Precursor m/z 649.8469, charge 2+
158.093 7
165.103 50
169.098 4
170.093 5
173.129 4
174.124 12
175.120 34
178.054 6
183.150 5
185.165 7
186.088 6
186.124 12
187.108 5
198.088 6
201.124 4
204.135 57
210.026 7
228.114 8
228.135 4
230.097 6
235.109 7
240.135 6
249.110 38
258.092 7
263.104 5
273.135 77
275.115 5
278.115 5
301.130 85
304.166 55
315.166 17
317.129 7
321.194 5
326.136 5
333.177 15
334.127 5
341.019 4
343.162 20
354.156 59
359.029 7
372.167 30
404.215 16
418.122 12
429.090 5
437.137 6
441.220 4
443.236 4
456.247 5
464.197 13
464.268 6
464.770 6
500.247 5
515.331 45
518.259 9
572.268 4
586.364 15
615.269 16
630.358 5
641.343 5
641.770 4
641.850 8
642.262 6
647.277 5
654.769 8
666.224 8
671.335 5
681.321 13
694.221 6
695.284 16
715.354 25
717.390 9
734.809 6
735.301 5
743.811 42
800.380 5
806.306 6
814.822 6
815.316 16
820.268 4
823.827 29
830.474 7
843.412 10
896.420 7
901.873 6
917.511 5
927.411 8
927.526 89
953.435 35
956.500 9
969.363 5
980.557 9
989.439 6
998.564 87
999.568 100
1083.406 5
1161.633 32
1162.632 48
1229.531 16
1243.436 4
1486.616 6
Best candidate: HYAPLSDGGILR (confident, 99%)
Mods: none
Calculated mass: 1297.6779 Da
Matched intensity: 44%
Bonds covered: 8 of 11
Protein match: Peptidase M20 dimerisation domain-containing protein (CHLRE_12g508500v5, A8IKB4)
Location: 466-477
Taxon: Chlamydomonas reinhardtii
Precursor neutral mass: 1297.679 Da
Fragment assignments: 999.57 (y10 M+1), 927.53 (y9), 998.56 (y10), 301.13 (b2), 273.14 (a2), 354.16 (b3-H2O), 515.33 (y5), 175.12 (y1), 1161.63 (y11), 372.17 (b3), 343.16 (int(DGGI)), 980.56 (y10-H2O), 717.39 (y7), 830.47 (y8), 158.09 (y1-NH3), 464.77 (y9++ M+1), 464.27 (y9++), 630.36 (y6), 228.14 (int(GGI))

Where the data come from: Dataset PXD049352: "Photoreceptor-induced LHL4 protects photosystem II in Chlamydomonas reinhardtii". Sample from Chlamydomonas reinhardtii. Enzyme: trypsin. Mass spectrometer: Orbitrap Exploris 480.